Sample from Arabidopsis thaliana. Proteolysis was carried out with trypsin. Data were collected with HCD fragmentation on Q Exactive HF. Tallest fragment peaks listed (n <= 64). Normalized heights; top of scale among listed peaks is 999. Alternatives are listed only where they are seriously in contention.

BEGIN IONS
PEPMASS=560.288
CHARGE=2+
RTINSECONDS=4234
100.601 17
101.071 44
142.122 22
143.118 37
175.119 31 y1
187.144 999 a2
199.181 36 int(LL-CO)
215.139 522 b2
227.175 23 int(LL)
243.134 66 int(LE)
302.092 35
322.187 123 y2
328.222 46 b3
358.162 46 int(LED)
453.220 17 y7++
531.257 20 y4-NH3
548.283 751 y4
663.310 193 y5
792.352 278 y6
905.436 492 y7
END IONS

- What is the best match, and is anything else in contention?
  {"TLLEDPEFR": "99%"}